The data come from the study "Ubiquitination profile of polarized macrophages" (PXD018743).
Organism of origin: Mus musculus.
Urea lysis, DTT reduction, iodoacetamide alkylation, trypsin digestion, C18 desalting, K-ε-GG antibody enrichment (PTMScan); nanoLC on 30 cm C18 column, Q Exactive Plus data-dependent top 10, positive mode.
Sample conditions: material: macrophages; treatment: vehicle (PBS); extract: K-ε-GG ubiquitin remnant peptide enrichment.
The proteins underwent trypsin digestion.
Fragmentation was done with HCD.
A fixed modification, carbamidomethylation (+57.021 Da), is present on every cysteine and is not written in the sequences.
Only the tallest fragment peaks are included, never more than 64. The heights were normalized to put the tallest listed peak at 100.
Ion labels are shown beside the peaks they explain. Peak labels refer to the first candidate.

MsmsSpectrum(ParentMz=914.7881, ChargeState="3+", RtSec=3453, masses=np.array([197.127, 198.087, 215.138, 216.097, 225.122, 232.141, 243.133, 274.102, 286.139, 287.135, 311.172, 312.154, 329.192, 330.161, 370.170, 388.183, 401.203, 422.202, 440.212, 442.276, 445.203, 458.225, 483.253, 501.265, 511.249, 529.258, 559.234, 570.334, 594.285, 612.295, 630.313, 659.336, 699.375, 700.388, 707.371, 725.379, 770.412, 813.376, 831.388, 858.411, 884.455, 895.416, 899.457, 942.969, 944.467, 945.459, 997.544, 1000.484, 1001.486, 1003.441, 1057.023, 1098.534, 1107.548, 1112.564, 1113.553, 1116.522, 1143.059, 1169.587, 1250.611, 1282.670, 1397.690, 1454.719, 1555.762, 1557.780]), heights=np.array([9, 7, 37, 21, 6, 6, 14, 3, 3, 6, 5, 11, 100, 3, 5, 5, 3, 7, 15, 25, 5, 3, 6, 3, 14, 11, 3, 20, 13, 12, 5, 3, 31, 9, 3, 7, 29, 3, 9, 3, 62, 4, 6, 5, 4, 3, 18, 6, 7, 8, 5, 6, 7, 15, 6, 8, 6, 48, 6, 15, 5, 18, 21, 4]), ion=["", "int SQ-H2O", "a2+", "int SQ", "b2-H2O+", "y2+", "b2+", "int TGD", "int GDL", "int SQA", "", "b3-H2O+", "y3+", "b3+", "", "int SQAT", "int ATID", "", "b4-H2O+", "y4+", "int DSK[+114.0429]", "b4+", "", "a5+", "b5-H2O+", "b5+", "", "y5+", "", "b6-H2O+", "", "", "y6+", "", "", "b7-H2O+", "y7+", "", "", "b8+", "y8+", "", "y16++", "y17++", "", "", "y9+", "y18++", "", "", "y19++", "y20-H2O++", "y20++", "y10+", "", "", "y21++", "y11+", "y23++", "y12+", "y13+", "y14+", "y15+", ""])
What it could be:
  ELSQATIDSK[+114.0429]TGDLGDINAEQLPGR (confidence 99%)
Modifications: a diglycine remnant of ubiquitin on K10 | Calculated monoisotopic mass: 2741.3468 Da | Precursor mass error: -1.6 ppm | Bonds covered: 22 of 24 | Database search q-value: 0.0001 | Organism: Mus musculus | Observed mass: 2741.342 Da | Order not fixed by the main ion series: E1-L2, G24-R25